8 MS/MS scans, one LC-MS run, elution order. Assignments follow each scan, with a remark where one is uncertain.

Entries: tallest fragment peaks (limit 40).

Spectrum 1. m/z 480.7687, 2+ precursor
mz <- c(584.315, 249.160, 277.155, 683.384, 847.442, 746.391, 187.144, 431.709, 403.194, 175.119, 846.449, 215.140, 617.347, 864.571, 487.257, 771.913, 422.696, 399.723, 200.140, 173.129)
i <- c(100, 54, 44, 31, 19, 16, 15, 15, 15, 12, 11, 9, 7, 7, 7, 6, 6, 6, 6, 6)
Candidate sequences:
  IYVPTNPR selected as M+1 - 0.95
Calculated mass: 958.5236 Da
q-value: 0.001
Neutral mass: 959.523 Da (M+1 peak)
Residues the ladder does not order: T5-P7
Peaks accounted for: 584.32 y5, 249.16 a2, 277.16 b2, 683.38 y6, 175.12 y1, 846.45 y7, 487.26 y4

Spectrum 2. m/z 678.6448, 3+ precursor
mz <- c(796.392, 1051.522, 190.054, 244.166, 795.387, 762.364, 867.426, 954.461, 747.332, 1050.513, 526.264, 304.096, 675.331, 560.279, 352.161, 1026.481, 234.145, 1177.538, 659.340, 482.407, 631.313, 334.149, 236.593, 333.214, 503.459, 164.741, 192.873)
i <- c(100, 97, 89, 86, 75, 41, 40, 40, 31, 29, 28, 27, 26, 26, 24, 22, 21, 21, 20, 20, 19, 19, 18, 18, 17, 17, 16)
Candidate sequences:
  KEDIC(cam)TIM(ox)YTSGTTGDPK selected as M+1 - 0.90
Calculated mass: 2031.9129 Da
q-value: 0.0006
Neutral mass: 2032.913 Da (M+1 peak)
Residues the ladder does not order: K1-T6, I7-M8, Y9-T10, G12-D16, P17-K18
Peaks accounted for: 244.17 y2, 762.36 y8, 747.33 b6, 675.33 y7, 1026.48 y10

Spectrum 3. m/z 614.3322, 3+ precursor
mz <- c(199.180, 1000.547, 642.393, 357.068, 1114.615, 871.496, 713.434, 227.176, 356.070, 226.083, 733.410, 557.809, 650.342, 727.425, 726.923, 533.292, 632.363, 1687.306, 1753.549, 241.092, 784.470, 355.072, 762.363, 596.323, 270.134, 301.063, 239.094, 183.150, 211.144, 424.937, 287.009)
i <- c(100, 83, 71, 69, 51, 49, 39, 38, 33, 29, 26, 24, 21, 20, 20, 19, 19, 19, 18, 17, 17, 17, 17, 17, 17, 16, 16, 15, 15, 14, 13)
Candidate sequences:
  ENSGPLKPGVQTVEGTVK selected as M+1 - 0.90
Calculated mass: 1838.9738 Da
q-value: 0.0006
Neutral mass: 1839.975 Da (M+1 peak)
Residues the ladder does not order: E1-G4, P5-K7, P8-Q11, E14-K18
Peaks accounted for: 1000.55 y10-NH3, 1114.62 y11, 226.08 b2-H2O, 733.41 y7, 557.81 y11++, 727.43 y14++ M+1, 726.92 y14++, 533.29 y5, 632.36 y6

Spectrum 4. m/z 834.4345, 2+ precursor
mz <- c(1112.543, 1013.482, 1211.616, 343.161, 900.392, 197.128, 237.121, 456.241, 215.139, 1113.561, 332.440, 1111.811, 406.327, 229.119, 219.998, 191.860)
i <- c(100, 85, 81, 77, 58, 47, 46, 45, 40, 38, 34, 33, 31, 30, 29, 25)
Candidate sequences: unidentified
Neutral mass: 1666.854 Da

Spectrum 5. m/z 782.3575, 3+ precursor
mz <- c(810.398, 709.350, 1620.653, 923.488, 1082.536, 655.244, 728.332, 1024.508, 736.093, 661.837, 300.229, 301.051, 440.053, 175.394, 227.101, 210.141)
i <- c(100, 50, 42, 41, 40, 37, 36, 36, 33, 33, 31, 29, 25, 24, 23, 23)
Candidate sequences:
  AM(ox)FHNIDTDNSGTITYEELR selected as M+2 - 0.50
  AMFH(ox)NIDTDNSGTITYEELR selected as M+2 - 0.05
These differ only in where the modification sits.
Neutral mass: 2344.051 Da (M+2 peak)
Peaks accounted for (top candidate): 810.40 y6, 709.35 y5, 923.49 y7

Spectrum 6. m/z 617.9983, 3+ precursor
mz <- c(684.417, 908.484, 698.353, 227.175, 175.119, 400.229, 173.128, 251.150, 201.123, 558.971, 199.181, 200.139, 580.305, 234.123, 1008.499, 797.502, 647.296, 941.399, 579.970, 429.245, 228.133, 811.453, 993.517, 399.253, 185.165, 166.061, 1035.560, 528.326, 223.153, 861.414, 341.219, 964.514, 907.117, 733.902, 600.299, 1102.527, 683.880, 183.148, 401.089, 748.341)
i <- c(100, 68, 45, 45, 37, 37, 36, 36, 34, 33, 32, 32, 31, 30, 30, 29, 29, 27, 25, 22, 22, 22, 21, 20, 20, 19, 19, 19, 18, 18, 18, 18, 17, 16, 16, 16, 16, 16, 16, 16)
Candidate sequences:
  IHEEM(ox)AVDLIGVKPGAR selected as M+1 - 0.90
Calculated mass: 1849.9720 Da
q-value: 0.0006
Neutral mass: 1850.973 Da (M+1 peak)
Residues the ladder does not order: E3-D8, G11-V12, P14-A16
Peaks accounted for: 684.42 y7, 175.12 y1, 400.23 y4, 251.15 b2, 580.31 y16+++ M+1, 797.50 y8, 941.40 b8, 579.97 y16+++, 399.25 y8++, 528.33 y5, 223.15 a2

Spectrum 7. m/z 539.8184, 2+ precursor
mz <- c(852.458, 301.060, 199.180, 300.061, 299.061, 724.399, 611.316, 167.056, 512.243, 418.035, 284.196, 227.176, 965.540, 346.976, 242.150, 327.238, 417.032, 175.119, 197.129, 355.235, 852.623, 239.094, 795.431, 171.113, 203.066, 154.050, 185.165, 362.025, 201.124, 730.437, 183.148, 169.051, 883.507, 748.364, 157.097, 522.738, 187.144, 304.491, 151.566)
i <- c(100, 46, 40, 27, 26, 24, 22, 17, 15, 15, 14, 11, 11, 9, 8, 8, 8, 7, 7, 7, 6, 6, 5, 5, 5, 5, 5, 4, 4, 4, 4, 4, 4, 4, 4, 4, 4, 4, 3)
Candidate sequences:
  LLGALVSSYR - 0.75
Neutral mass: 1077.622 Da
Peaks accounted for: 852.46 y8, 199.18 a2, 724.40 y6, 611.32 y5, 512.24 y4, 284.20 b3, 227.18 b2, 965.54 y9, 242.15 int LGA, 327.24 a4, 175.12 y1, 355.24 b4, 795.43 y7, 171.11 int LG

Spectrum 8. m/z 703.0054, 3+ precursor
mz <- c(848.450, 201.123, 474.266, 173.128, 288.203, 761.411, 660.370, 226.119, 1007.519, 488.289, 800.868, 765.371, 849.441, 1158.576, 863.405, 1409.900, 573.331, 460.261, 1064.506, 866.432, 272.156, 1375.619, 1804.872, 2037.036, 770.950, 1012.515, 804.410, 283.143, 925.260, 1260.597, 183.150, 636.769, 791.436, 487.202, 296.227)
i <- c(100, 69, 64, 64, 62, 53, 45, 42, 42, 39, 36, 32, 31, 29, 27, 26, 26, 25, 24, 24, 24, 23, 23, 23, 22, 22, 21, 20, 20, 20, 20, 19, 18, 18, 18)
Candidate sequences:
  SLASFPQGC(cam)FYSTSVGELR selected as M+1 - 0.99
Calculated mass: 2104.9888 Da
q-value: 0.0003
Neutral mass: 2105.994 Da (M+1 peak)
Residues the ladder does not order: S1-L2, S4-F5, P6-Q7, G8-C9, F10-Y11, G16-E17, L18-R19
Peaks accounted for: 848.45 y8, 201.12 b2, 474.27 y4, 173.13 a2, 288.20 y2, 761.41 y7, 660.37 y6, 226.12 int PQ, 800.87 y14++, 1158.58 y10, 573.33 y5, 272.16 b3, 1375.62 y12

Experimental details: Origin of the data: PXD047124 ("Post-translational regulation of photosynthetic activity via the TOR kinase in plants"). Source species: Nicotiana benthamiana. Recorded for this sample: material: leaf; treatment: biotin labelling; extract: streptavidin enrichment of biotinylated proteins. Proteolysis: trypsin. Instrument: Q Exactive, HCD.